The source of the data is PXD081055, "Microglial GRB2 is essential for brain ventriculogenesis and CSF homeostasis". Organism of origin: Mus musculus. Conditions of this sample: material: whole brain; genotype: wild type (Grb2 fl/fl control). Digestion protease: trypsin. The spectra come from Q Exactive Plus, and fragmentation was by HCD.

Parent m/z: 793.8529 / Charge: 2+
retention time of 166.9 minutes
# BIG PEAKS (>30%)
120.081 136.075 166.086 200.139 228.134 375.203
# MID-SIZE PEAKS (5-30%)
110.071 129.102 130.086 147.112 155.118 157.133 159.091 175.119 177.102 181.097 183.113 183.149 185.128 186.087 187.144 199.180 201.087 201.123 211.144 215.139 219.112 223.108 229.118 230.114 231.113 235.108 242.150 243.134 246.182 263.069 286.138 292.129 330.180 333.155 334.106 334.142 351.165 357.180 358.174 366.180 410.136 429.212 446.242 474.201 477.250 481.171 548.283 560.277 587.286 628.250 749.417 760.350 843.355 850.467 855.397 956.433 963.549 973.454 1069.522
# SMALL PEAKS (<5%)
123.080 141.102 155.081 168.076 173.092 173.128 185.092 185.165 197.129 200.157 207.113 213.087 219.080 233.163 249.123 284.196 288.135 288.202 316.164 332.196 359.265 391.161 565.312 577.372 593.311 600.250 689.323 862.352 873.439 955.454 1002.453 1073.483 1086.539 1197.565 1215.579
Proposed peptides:
#1 NLFAFFDM[+15.9949]AYQGF (prob. 0.99)
Monoisotopic mass: 1585.6912 Da
Precursor error: +0.1 ppm
Intensity explained: 52%
Bonds covered: 10 of 12
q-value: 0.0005
Protein match: Aspartate aminotransferase, mitochondrial (Got2, P05202)
Organism: Mus musculus
Measured neutral mass: 1585.691 Da
Specificity: one end was not made by the enzyme
Residues the ladder does not order: N1-L2, F6-D7
Ion assignments:
120.08 immonium F
136.08 immonium Y
200.14 a2
166.09 y1
375.20 b3
228.13 b2
333.16 y3-18
223.11 y2
446.24 b4
292.13 internal YQ
334.11 internal DM[+15.9949]A
855.40 b7
186.09 internal QG
219.11 internal FA
351.17 y3
358.17 b3-17
263.07 internal DM[+15.9949]
410.14 internal FDM[+15.9949]
235.11 internal AY
334.14 y3-17
429.21 b4-17
366.18 internal FAF
1073.48 b9
207.11 internal AY-28
219.08 internal M[+15.9949]A
1002.45 b8
565.31 a5
332.20 internal LFA
593.31 b5